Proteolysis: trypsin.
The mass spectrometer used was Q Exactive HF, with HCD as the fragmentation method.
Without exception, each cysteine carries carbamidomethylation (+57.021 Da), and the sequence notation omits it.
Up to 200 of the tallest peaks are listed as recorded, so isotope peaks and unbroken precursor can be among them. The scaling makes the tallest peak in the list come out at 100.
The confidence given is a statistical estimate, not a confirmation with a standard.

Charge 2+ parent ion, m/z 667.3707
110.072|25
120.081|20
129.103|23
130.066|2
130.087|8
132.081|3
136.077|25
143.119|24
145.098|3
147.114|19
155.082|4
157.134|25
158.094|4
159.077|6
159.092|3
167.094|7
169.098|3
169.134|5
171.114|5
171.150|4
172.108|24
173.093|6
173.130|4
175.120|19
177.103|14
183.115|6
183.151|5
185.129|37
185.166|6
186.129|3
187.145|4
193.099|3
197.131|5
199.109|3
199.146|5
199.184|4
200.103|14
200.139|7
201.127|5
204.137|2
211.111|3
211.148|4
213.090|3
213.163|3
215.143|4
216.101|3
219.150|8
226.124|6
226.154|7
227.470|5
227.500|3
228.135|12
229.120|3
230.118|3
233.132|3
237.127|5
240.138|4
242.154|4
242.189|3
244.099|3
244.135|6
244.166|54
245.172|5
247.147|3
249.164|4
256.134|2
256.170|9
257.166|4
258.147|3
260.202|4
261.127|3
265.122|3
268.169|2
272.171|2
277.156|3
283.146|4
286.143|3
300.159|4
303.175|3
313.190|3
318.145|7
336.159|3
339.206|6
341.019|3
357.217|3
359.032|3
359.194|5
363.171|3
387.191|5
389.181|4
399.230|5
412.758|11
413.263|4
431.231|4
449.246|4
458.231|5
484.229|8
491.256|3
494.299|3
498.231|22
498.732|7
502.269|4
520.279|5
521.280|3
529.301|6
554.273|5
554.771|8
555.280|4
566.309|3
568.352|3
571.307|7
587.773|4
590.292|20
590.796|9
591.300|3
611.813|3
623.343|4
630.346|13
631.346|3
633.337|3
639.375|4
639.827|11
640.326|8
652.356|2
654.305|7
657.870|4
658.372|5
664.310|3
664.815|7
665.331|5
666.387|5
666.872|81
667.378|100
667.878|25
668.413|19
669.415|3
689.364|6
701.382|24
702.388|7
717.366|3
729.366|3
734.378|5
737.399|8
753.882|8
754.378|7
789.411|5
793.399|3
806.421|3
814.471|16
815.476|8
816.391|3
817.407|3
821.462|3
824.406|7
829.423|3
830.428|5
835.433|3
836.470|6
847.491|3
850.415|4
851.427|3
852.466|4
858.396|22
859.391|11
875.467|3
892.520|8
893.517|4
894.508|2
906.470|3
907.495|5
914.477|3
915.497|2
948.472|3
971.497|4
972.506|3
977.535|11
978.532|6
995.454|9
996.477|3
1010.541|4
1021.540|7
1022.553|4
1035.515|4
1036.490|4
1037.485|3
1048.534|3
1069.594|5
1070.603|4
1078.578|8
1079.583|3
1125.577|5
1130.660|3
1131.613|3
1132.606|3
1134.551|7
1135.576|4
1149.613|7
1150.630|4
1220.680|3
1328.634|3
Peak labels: prec^2+ (667.378), y2 (244.166), b2 (185.129), prec^2+ isotope (667.878), a2 (157.134), immonium Y (136.077), y7 (701.382), y1-H2O (129.103), y1 (147.114), y8 (814.471), y6 (630.346), y9 (977.535), b3 (256.170), y10 (1078.578), y8 isotope (815.476), y1-NH3 (130.087), int. ATY-H2O (318.145), y11 (1149.613), y7 isotope (702.388), y2-H2O (226.154), y9 isotope (978.532), b4-H2O (339.206), y5 (529.301), int. TGID (387.191), y3 (359.194), b5 (520.279), prec-H2O^2+ (658.372), y8-NH3^2+ (399.230), b5-H2O (502.269), int. GID (286.143), y11-NH3 (1132.606), b4 (357.217), y6 isotope (631.346), y11-H2O^2+ (566.309), y10 isotope (1079.583), y12 (1220.680), y11-H2O (1131.613), int. ATY (336.159), b5 isotope (521.280)
Possible identities: {"LAATYIATGIDPK": "firm, 99%"}
Modified residues: none
Share of listed intensity explained: 35%
Bonds covered: 11 of 12
Measured neutral mass: 1332.727 Da